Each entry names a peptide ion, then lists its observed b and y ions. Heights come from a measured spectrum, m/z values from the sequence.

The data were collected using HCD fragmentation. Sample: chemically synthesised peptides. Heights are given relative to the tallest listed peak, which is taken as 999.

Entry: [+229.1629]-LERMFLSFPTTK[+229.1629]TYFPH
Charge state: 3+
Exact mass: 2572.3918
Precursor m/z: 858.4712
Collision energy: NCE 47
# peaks
156.077  999 <y1>, 253.130  340 <y2>,
314.703  90 <b3^2>, 343.254  150 <b1>,
380.223  10 <b4^2>, 453.757  40 <b5^2>,
472.297  120 <b2>, 510.299  30 <b6^2>,
553.815  50 <b7^2>, 627.349  30 <b8^2>,
628.398  70 <b3>, 675.876  20 <b9^2>,
759.438  30 <b4>, 906.507  40 <b5>,
1019.591  20 <b6>, 1106.623  20 <b7>,
1253.691  20 <b8>

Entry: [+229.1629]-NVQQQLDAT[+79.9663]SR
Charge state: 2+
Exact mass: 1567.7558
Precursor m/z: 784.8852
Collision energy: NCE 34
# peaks
175.119  460 <y1>, 262.151  689 <y2>,
344.213  539 <b1>, 443.282  430 <b2>,
571.340  470 <b3>, 699.399  280 <b4>,
827.457  360 <b5>, 940.541  190 <b6>,
1055.568  999 <b7>, 1126.605  100 <b8>

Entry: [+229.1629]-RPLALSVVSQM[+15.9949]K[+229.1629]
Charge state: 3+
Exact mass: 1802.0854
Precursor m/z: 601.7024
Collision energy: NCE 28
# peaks
369.704  210 <y4^2>, 376.276  315 <y1>,
419.239  105 <y5^2>, 434.284  158 <b6^2>,
483.819  631 <b7^2>, 523.311  315 <y2>,
533.353  999 <b8^2>, 576.869  368 <b9^2>,
640.898  263 <b10^2>, 651.370  158 <y3>,
714.416  105 <b11^2>, 738.402  526 <y4>,
837.470  105 <y5>, 966.630  158 <b7>,
1065.698  105 <b8>

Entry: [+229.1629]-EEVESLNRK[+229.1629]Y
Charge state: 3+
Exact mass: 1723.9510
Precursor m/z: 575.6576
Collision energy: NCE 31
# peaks
359.213  103 <b1>, 488.255  207 <b2>,
505.303  999 <y6^2>, 539.339  241 <y2>,
569.825  34 <y7^2>, 587.324  276 <b3>,
593.817  172 <b8^2>, 619.359  276 <y8^2>,
683.880  276 <y9^2>, 716.366  758 <b4>,
803.398  413 <b5>, 916.482  103 <b6>,
1030.525  34 <b7>

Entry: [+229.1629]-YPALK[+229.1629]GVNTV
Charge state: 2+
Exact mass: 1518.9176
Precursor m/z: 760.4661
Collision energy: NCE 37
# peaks
219.134  30 <y2>, 393.234  999 <b1>,
490.286  50 <b2>, 515.827  10 <y8^2>,
516.336  140 <b5^2>, 544.847  160 <b6^2>,
561.323  130 <b3>, 564.353  100 <y9^2>,
594.381  180 <b7^2>, 651.403  240 <b8^2>,
674.407  110 <b4>, 701.927  90 <b9^2>,
846.525  150 <y6>, 959.609  90 <y7>,
1030.646  80 <y8>, 1031.665  40 <b5>,
1088.687  10 <b6>, 1127.699  589 <y9>

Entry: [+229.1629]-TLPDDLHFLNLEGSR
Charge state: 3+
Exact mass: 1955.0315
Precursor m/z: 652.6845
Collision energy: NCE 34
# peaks
175.119  90 <y1>, 262.151  10 <y2>,
319.172  270 <y3>, 331.218  110 <b1>,
444.302  300 <b2>, 448.215  110 <y4>,
511.279  999 <b7^2>, 536.780  519 <y9^2>,
561.299  110 <y5>, 584.814  310 <b8^2>,
593.322  220 <y10^2>, 641.356  80 <b9^2>,
650.836  50 <y11^2>, 656.382  140 <b4>,
675.342  300 <y6>, 698.377  70 <b10^2>,
754.919  30 <b11^2>, 756.876  30 <y13^2>,
771.409  709 <b5>, 788.426  420 <y7>,
819.440  20 <b12^2>, 884.493  480 <b6>,
935.495  500 <y8>, 1021.552  20 <b7>,
1072.553  50 <y9>

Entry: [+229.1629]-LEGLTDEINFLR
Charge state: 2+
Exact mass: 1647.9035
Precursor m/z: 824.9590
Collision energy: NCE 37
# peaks
175.119  889 <y1>, 288.203  120 <y2>,
343.254  639 <b1>, 435.271  130 <y3>,
472.297  609 <b2>, 529.318  350 <b3>,
549.314  120 <y4>, 642.402  380 <b4>,
662.398  430 <y5>, 743.450  220 <b5>,
791.441  999 <y6>, 858.477  869 <b6>,
906.468  130 <y7>, 987.520  799 <b7>,
1007.516  160 <y8>, 1100.604  190 <b8>,
1120.600  70 <y9>, 1177.621  420 <y10>,
1214.647  270 <b9>, 1306.664  310 <y11>,
1361.715  80 <b10>, 1474.799  140 <b11>

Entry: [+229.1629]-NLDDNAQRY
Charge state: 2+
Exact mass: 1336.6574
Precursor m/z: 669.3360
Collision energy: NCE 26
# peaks
344.213  166 <b1>, 457.297  111 <b2>,
572.324  666 <b3>, 578.799  500 <b8^2>,
651.321  999 <y5>, 687.351  999 <b4>,
766.348  444 <y6>, 801.394  166 <b5>,
872.431  166 <b6>, 881.375  111 <y7>,
994.459  111 <y8>, 1000.490  111 <b7>

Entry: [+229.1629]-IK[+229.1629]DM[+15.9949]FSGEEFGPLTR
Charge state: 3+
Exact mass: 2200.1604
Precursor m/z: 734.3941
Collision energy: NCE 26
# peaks
175.119  166 <y1>, 408.273  999 <b3^2>,
543.325  83 <y5>, 598.841  83 <b6^2>,
690.393  166 <y6>, 691.873  166 <b8^2>,
756.394  250 <b9^2>, 819.436  83 <y7>,
858.439  166 <b11^2>, 1005.500  83 <y9>,
1386.636  166 <y12>

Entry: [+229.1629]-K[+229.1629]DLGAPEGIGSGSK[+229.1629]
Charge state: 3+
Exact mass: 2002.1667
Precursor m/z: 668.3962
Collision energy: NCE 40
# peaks
294.218  40 <b1^2>, 351.731  999 <b2^2>,
376.276  220 <y1>, 408.273  200 <b3^2>,
436.784  629 <b4^2>, 463.308  160 <y2>,
472.302  549 <b5^2>, 520.329  310 <y3>,
520.829  100 <b6^2>, 530.795  30 <y9^2>,
585.350  290 <b7^2>, 587.428  80 <b1>,
607.361  240 <y4>, 613.861  420 <b8^2>,
664.383  789 <y5>, 670.403  40 <b9^2>,
698.914  40 <b10^2>, 702.455  210 <b2>,
742.430  10 <b11^2>, 777.467  90 <y6>,
815.539  70 <b3>, 834.488  230 <y7>,
872.561  250 <b4>, 943.598  240 <b5>,
963.531  80 <y8>, 1060.584  150 <y9>,
1131.621  20 <y10>, 1169.693  40 <b7>,
1188.642  20 <y11>, 1226.714  60 <b8>,
1301.726  20 <y12>

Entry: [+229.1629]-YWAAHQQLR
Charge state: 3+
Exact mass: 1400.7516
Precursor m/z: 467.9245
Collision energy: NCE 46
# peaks
175.119  476 <y1>, 288.203  108 <y2>,
341.193  46 <y5^2>, 393.234  999 <b1>,
416.262  154 <y3>, 544.320  307 <y4>,
579.313  692 <b2>, 650.350  507 <b3>,
681.379  123 <y5>, 721.387  169 <b4>,
752.416  46 <y6>, 823.453  46 <y7>